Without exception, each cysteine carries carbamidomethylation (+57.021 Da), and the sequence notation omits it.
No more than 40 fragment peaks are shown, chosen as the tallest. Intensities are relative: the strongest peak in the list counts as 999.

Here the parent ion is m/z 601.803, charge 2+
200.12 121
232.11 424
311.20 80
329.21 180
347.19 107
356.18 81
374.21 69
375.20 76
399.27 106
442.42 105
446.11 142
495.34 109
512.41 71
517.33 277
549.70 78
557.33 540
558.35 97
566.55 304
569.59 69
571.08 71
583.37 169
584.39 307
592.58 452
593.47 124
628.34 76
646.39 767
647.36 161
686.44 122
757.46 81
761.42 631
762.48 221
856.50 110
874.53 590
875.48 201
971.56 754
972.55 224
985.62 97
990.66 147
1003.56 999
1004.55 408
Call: AKELDEAVDGR
Probability: 99%
Other candidates: -
Elemental formula: C49H83N15O20 | Share of listed intensity explained: 82% | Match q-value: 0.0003 | Taxon: Bacillus subtilis | Peptide ends: one end was not made by the enzyme | Order not shown by the fragments: G10-R11
Peak identities:
1003.56  y9
646.39  y6
971.56  b9
761.42  y7
874.53  y8
557.33  b5
592.58  parent-H2O²⁺
232.11  y2
1004.55  y9 iso1
566.55  y10²⁺
517.33  y5
972.55  b9 iso1
762.48  y7 iso1
875.48  y8 iso1
329.21  b3
647.36  y6 iso1
686.44  b6
200.12  b2
856.50  b8
347.19  y3
442.42  b4
558.35  b5 iso1
757.46  b7
311.20  b3-H2O
628.34  y6-H2O

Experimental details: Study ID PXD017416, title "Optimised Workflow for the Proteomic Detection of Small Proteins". Species sampled: Bacillus subtilis subsp. subtilis str. 168. Sample details: strain: 168 trp+; material: cells (intracellular proteins); extract: Arg-C digest; method: LTQ Orbitrap Elite, CID. Ion dissociation was performed by CID. Fragment m/z values are accurate only to about 0.5.